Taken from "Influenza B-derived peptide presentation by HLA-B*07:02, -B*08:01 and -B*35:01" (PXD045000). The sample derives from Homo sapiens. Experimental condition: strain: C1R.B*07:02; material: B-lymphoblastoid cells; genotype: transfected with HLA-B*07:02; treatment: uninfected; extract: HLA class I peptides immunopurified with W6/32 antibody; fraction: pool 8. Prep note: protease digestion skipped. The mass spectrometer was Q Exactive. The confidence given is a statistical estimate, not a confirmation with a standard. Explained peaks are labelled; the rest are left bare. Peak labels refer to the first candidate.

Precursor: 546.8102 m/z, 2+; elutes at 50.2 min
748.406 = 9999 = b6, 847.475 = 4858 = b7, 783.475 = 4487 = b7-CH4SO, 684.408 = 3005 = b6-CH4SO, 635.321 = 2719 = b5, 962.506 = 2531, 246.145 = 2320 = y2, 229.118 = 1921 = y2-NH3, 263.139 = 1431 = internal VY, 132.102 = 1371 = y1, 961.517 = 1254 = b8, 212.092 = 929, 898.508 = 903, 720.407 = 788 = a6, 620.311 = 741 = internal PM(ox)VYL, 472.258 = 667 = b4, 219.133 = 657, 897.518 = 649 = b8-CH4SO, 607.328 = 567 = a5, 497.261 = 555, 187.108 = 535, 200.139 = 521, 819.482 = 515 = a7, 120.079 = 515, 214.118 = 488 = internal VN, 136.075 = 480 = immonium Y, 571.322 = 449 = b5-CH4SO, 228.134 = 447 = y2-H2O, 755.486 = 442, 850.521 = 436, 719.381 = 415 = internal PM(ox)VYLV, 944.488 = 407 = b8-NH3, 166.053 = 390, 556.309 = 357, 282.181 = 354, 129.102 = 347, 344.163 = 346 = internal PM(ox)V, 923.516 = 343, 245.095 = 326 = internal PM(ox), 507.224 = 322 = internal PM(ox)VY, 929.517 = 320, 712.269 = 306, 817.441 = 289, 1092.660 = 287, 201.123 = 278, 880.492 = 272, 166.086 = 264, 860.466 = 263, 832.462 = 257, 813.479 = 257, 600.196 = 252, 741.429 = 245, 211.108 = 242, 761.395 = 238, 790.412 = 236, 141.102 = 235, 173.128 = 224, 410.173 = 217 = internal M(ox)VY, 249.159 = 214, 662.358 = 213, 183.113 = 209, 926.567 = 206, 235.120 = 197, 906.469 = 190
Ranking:
  KPM(ox)VYLVNL [secure, 99%]
Modified residues: oxidation on M3
Elemental formula: C51H85N11O13S
Bonds covered: 5 of 8
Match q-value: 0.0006
Residues the ladder does not order: K1-V4